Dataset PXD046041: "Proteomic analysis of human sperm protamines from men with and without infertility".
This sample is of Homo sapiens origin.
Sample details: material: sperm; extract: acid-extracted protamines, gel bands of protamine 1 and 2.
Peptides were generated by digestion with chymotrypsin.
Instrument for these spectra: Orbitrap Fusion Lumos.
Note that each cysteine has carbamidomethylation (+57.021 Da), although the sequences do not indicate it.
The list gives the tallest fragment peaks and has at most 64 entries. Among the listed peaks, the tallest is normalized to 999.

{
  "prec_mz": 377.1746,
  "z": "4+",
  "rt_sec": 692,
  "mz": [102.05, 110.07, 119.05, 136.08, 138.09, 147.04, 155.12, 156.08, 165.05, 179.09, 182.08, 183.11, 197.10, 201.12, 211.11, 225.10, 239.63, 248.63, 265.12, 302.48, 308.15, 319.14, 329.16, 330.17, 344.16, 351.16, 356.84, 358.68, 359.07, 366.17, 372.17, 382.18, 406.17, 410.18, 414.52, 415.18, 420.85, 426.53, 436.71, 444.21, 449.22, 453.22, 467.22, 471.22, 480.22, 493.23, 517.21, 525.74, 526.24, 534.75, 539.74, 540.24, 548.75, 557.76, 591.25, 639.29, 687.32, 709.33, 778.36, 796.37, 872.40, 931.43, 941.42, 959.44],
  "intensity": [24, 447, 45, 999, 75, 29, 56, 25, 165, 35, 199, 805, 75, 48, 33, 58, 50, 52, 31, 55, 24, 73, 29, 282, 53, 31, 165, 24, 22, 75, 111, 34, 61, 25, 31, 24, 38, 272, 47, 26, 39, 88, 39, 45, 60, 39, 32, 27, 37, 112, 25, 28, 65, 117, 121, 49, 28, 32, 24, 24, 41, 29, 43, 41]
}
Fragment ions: 182.08 -> y1; 319.14 -> y2; 406.17 -> y3; 591.25 -> y5; 415.18 -> y7 2+; 493.23 -> y8 2+; 329.16 -> y8 3+; 557.76 -> y9 2+; 372.17 -> y9 3+; 639.29 -> y10 2+; 426.53 -> y10 3+; 548.75 -> y9-H2O 2+; 211.11 -> b2-H2O; 449.22 -> b7-H2O 2+; 102.05 -> a1; 201.12 -> a2; 197.10 -> int SH-CO; 225.10 -> int SH; 410.18 -> int HGQS; 110.07 -> imm H; 136.08 -> imm Y
Shortlist:
* EVYERTHGQSHY, near certain, 99%
PTMs: none
Monoisotopic mass: 1504.6695 Da
Error: -0.1 ppm
Backbone bonds with an ion: 8 of 11
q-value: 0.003
From protein: Protamine-2 (PRM2, P04554)
Residues: 42-53
Organism: Homo sapiens
Order not fixed by the main ion series: E1-V2, T6-H7, G8-Q9